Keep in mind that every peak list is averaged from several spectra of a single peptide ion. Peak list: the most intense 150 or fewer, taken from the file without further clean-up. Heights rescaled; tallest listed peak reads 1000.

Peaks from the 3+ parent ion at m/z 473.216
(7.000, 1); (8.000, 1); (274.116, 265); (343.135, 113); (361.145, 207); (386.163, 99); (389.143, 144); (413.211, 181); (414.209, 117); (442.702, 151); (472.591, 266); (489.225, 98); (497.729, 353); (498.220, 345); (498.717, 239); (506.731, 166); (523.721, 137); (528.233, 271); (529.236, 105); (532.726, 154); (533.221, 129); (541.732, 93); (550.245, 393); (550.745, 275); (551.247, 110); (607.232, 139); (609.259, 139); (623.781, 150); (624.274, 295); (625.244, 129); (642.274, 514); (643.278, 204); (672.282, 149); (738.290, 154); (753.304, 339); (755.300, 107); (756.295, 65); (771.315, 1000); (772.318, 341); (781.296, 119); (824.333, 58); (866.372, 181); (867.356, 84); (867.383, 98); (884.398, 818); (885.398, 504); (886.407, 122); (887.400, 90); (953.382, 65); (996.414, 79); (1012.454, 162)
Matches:
1. GNFSQLENDHEK, 99%
Mods: none
Order not shown by the fragments: G1-N2, H10-K12
What each peak is: 413.211 y3 | 528.233 y4 | 642.274 y5 | 771.315 y6 | 386.163 y6(2+) | 884.398 y7 | 442.702 y7(2+) | 1012.454 y8 | 506.731 y8(2+) | 550.245 y9(2+) | 623.781 y10(2+) | 625.244 y5-NH3 | 753.304 y6-H2O | 497.729 y8-H2O(2+) | 498.220 y8-NH3(2+) | 541.732 y9-NH3(2+) | 672.282 y11-NH3(2+) | 389.143 b4-NH3 | 498.717 y8-NH3(2+) M+1 | 529.236 y4 M+1 | 550.745 y9(2+) M+1 | 551.247 y9(2+) M+2 | 643.278 y5 M+1 | 772.318 y6 M+1 | 885.398 y7 M+1 | 886.407 y7 M+2 | 887.400 y7 M+3

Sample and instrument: Sample species: Zea mays. How were the ions fragmented? By CID.